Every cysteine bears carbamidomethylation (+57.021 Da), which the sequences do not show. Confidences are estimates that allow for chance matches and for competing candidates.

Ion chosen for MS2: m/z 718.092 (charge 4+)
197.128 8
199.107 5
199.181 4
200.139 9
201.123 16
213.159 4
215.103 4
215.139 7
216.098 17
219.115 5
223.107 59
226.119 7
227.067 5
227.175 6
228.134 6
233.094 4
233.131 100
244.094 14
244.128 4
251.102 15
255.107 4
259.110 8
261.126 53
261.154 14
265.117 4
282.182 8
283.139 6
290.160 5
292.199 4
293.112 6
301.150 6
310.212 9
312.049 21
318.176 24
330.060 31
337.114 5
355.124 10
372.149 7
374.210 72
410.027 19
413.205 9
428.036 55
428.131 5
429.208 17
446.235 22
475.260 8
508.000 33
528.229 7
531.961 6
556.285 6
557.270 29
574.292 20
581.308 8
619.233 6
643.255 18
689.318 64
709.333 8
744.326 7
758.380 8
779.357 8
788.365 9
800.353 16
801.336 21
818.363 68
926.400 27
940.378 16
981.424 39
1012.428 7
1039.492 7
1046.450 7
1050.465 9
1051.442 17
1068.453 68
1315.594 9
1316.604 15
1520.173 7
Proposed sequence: M[Oxidation]ILTDGKPTVDDDTGLISYEDQQGNK [high, 99%]
Mods: oxidation on M1; Monoisotopic mass: 2868.3335 Da; Bond coverage: 13 of 25; Neutral mass: 2868.339 Da; Residues the ladder does not order: M1-I2, D5-D13, T14-G15, N25-K26
Matched peaks:
  261.15 y2
  318.18 y3
  446.24 y4
  574.29 y5
  689.32 y6
  818.36 y7
  981.42 y8
  1068.45 y9
  261.13 b2
  374.21 b3
  475.26 b4
  709.33 b13²⁺
  788.37 b15²⁺
  244.13 y2-NH3
  301.15 y3-NH3
  429.21 y4-NH3
  557.27 y5-NH3
  800.35 y7-H2O
  801.34 y7-NH3
  1051.44 y9-NH3
  197.13 b2-CH4SO
  310.21 b3-CH4SO
  758.38 b7-NH3
  779.36 b15-H2O²⁺
  233.13 a2
  199.11 internal PT
  199.18 internal IL-CO
  201.12 internal TV
  215.10 internal VD
  215.14 internal LT
  216.10 internal DQ-CO
  223.11 internal SY-CO
  227.18 internal IL
  244.09 internal DQ
  251.10 internal SY
  265.12 internal YE-CO
  293.11 internal YE
  372.15 internal DQQ
  413.21 internal PTVD
  528.23 internal PTVDD
  643.26 internal PTVDDD

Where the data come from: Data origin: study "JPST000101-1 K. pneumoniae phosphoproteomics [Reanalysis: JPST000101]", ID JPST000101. Source species: Klebsiella pneumoniae. Enzyme used for proteolysis: trypsin. The experiment used TripleTOF 5600 as its mass spectrometer.